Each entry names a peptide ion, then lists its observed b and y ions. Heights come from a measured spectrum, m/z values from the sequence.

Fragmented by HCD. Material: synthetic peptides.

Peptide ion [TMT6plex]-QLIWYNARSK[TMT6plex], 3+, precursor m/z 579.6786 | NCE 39
1. 310.208 | 2 y3++
2. 345.727 | 10 y4++
3. 358.229 | 67 b1
4. 376.276 | 33 y1
5. 402.748 | 4 y5++
6. 463.308 | 61 y2
7. 471.313 | 69 b2
8. 484.280 | 9 y6++
9. 577.319 | 24 y7++
10. 584.397 | 100 b3
11. 633.861 | 24 y8++
12. 637.864 | 12 b8++
13. 690.404 | 57 y9++
14. 770.476 | 39 b4
15. 804.489 | 10 y5
16. 933.540 | 9 b5
17. 967.552 | 8 y6
18. 1047.583 | 3 b6
19. 1118.620 | 3 b7
20. 1153.632 | 12 y7
21. 1266.716 | 4 y8
22. 1379.800 | 3 y9

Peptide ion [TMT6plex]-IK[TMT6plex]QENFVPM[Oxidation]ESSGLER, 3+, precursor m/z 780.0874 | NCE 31
1. 175.119 | 8 y1
2. 479.310 | 8 b4++
3. 511.235 | 21 y9++
4. 536.332 | 25 b5++
5. 609.866 | 71 b6++
6. 648.331 | 8 y6
7. 659.400 | 100 b7++
8. 777.374 | 4 y7
9. 1021.462 | 46 y9
10. 1218.725 | 8 b6
11. 1317.793 | 17 b7

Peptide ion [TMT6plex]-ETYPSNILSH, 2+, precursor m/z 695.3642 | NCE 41
1. 156.077 | 82 y1
2. 243.109 | 37 y2
3. 356.193 | 5 y3
4. 359.213 | 24 b1
5. 460.260 | 50 b2
6. 623.324 | 100 b3
7. 720.377 | 5 b4
8. 807.409 | 24 b5
9. 921.452 | 82 b6
10. 1034.536 | 11 b7
11. 1147.620 | 2 b8

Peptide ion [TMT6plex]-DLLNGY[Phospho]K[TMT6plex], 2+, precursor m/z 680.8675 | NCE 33
1. 345.197 | 100 b1
2. 376.276 | 24 y1
3. 458.281 | 63 b2
4. 571.365 | 78 b3
5. 619.305 | 11 y2
6. 676.327 | 95 y3
7. 685.408 | 30 b4
8. 742.430 | 4 b5
9. 790.370 | 40 y4
10. 903.454 | 24 y5
11. 1016.538 | 27 y6

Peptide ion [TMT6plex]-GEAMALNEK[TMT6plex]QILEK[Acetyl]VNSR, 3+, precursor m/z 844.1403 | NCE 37
1. 175.119 | 49 y1
2. 262.151 | 15 y2
3. 287.192 | 19 b1
4. 376.194 | 27 y3
5. 416.234 | 50 b2
6. 475.262 | 30 y4
7. 487.271 | 43 b3
8. 618.312 | 53 b4
9. 645.368 | 68 y5
10. 689.349 | 64 b5
11. 701.892 | 59 b9++
12. 743.451 | 59 y10++
13. 765.921 | 100 b10++
14. 774.410 | 41 y6
15. 802.433 | 37 b6
16. 807.972 | 20 y11++
17. 822.463 | 89 b11++
18. 864.994 | 31 y12++
19. 879.005 | 44 b12++
20. 887.495 | 56 y7
21. 916.476 | 22 b7
22. 921.536 | 20 y13++
23. 943.526 | 62 b13++
24. 957.055 | 21 y14++
25. 1000.579 | 36 y8
26. 1022.575 | 14 y15++
27. 1028.579 | 33 b14++
28. 1045.519 | 23 b8
29. 1058.093 | 23 y16++
30. 1078.114 | 10 b15++
31. 1122.615 | 9 y17++
32. 1128.637 | 31 y9
33. 1135.135 | 8 b16++
34. 1178.651 | 34 b17++
35. 1530.835 | 6 b10

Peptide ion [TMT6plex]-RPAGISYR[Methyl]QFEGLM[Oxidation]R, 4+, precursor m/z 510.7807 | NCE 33
1. 175.119 | 78 y1
2. 193.639 | 33 b1++
3. 277.684 | 4 b3++
4. 306.195 | 13 b4++
5. 322.154 | 6 y2
6. 362.737 | 7 b5++
7. 382.231 | 44 b8+++
8. 386.271 | 13 b1
9. 406.253 | 29 b6++
10. 424.917 | 16 b9+++
11. 435.238 | 5 y3
12. 448.718 | 3 y7++
13. 473.940 | 10 b10+++
14. 487.785 | 56 b7++
15. 492.260 | 54 y4
16. 516.954 | 59 b11+++
17. 535.961 | 52 b12+++
18. 552.284 | 14 y14+++
19. 573.656 | 100 b13+++
20. 615.308 | 11 y9++
21. 621.302 | 12 y5
22. 622.668 | 38 b14+++
23. 658.824 | 41 y10++
24. 715.366 | 7 y11++
25. 743.877 | 14 y12++
26. 768.371 | 12 y6
27. 803.439 | 21 b12++
28. 827.922 | 9 y14++
29. 859.981 | 10 b13++
30. 896.429 | 6 y7

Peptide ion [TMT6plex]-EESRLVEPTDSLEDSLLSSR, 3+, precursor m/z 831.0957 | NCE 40
1. 175.119 | 39 y1
2. 262.151 | 10 y2
3. 349.183 | 16 y3
4. 359.213 | 18 b1
5. 366.198 | 40 b4++
6. 422.740 | 9 b5++
7. 462.267 | 13 y4
8. 472.274 | 13 b6++
9. 488.255 | 26 b2
10. 536.795 | 50 b7++
11. 575.287 | 7 b3
12. 575.351 | 6 y5
13. 585.322 | 11 b8++
14. 635.846 | 8 b9++
15. 662.383 | 100 y6
16. 693.359 | 95 b10++
17. 710.352 | 2 y13++
18. 731.389 | 4 b4
19. 736.875 | 34 b11++
20. 777.410 | 29 y7
21. 793.417 | 16 b12++
22. 844.473 | 4 b5
23. 857.938 | 15 b13++
24. 906.453 | 31 y8
25. 915.452 | 55 b14++
26. 943.541 | 5 b6
27. 958.968 | 20 b15++
28. 1002.516 | 11 y18++
29. 1015.510 | 4 b16++
30. 1019.537 | 12 y9
31. 1067.037 | 5 y19++
32. 1072.584 | 13 b7
33. 1106.569 | 58 y10
34. 1115.568 | 1 b18++
35. 1159.084 | 6 b19++
36. 1221.596 | 12 y11
37. 1322.643 | 8 y12
38. 1385.711 | 6 b10
39. 1419.696 | 33 y13
40. 1472.743 | 2 b11
41. 1548.739 | 5 y14
42. 1647.807 | 3 y15
43. 1760.891 | 2 y16

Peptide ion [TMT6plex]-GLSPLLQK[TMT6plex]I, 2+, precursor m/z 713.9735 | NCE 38
1. 287.192 | 48 b1
2. 400.276 | 82 b2
3. 487.308 | 100 b3
4. 489.360 | 56 y2
5. 617.418 | 52 y3
6. 648.426 | 63 b8++
7. 697.445 | 50 b5
8. 730.502 | 37 y4
9. 810.529 | 39 b6
10. 843.586 | 11 y5
11. 938.587 | 32 b7
12. 940.639 | 85 y6
13. 1027.671 | 39 y7
14. 1140.755 | 13 y8

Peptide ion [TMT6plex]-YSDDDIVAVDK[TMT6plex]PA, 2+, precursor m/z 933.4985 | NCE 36
1. 187.108 | 6 y2
2. 393.234 | 30 b1
3. 480.266 | 12 b2
4. 544.366 | 94 y3
5. 595.292 | 35 b3
6. 659.393 | 26 y4
7. 710.319 | 39 b4
8. 758.461 | 17 y5
9. 825.346 | 100 b5
10. 829.498 | 29 y6
11. 840.448 | 48 b11++
12. 888.975 | 4 b12++
13. 928.567 | 14 y7
14. 938.430 | 45 b6
15. 1037.499 | 36 b7
16. 1041.651 | 13 y8
17. 1108.536 | 29 b8
18. 1156.677 | 8 y9
19. 1207.604 | 15 b9
20. 1271.704 | 6 y10
21. 1322.631 | 49 b10

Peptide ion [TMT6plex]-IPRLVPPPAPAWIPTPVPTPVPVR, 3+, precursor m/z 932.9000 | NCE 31
1. 175.119 | 1 y1
2. 343.254 | 4 b1
3. 371.240 | 1 y3
4. 383.235 | 6 y7++
5. 404.784 | 1 b5++
6. 453.310 | 2 b6++
7. 481.295 | 5 y9++
8. 501.837 | 5 b7++
9. 531.819 | 1 y10++
10. 550.363 | 2 b8++
11. 567.361 | 2 y5
12. 580.345 | 6 y11++
13. 585.882 | 11 b9++
14. 634.408 | 2 b10++
15. 636.887 | 3 y12++
16. 669.927 | 36 b11++
17. 762.966 | 56 b12++
18. 765.462 | 16 y7
19. 808.561 | 5 b5
20. 813.972 | 2 y15++
21. 819.508 | 53 b13++
22. 918.558 | 6 b15++
23. 946.543 | 1 y18++
24. 961.583 | 15 y9
25. 995.070 | 3 y19++
26. 1016.619 | 2 b17++
27. 1062.631 | 3 y10
28. 1115.669 | 3 b19++
29. 1159.683 | 100 y11
30. 1170.756 | 15 b9
31. 1227.723 | 3 y23++
32. 1272.767 | 6 y12
33. 1338.846 | 8 b11
34. 1458.847 | 2 y13
35. 1524.925 | 3 b12
36. 1626.937 | 2 y15
37. 1638.009 | 8 b13

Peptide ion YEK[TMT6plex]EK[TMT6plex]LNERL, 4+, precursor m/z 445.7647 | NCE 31
1. 288.203 | 4 y2
2. 293.113 | 13 b2
3. 325.689 | 12 b3++
4. 379.562 | 4 b5+++
5. 417.246 | 7 y3
6. 496.648 | 100 y8+++
7. 501.319 | 20 y6++
8. 531.289 | 33 y4
9. 539.663 | 57 y9+++
10. 565.840 | 29 y7++
11. 568.839 | 11 b5++
12. 644.373 | 28 y5
13. 650.371 | 4 b3